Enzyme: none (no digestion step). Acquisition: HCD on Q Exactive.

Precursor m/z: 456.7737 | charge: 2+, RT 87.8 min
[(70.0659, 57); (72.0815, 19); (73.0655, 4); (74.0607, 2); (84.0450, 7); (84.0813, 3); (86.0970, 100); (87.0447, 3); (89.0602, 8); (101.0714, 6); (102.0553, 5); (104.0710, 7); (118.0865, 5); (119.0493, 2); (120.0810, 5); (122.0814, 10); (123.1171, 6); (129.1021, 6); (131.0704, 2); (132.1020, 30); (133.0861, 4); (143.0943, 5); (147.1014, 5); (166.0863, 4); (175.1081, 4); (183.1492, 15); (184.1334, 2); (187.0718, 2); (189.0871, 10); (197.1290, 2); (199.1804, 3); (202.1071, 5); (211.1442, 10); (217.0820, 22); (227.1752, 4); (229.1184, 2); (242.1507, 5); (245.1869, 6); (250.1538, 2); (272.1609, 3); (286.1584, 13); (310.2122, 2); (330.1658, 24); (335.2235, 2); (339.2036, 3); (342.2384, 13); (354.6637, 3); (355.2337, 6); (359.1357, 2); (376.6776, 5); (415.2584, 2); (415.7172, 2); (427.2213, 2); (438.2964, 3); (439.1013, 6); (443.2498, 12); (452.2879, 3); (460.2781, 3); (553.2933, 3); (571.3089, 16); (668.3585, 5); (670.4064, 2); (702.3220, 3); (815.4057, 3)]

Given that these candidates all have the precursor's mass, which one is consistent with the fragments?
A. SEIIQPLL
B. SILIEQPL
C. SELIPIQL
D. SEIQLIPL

A
The counts of b and y ions that match are 8 for A, 1 for B, 4 for C and 5 for D.

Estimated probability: 99%
Ions assigned: 70.0659 is Imm-P, 84.0450 is Imm-E-H2O, 86.0970 is Imm-L/I, 101.0714 is Imm-Q, 102.0553 is Imm-E, 132.1020 is y(1), 183.1492 is int. PL-CO, 189.0871 is a(2), 211.1442 is int. PL, 217.0820 is b(2), 227.1752 is y(2)-H2O, 242.1507 is int. IQ, 245.1869 is y(2), 330.1658 is b(3), 339.2036 is int. IQP, 342.2384 is y(3), 355.2337 is int. IIQ, 415.2584 is a(4), 443.2498 is b(4), 452.2879 is y(4)-H2O, 553.2933 is b(5)-H2O, 571.3089 is b(5), 668.3585 is b(6)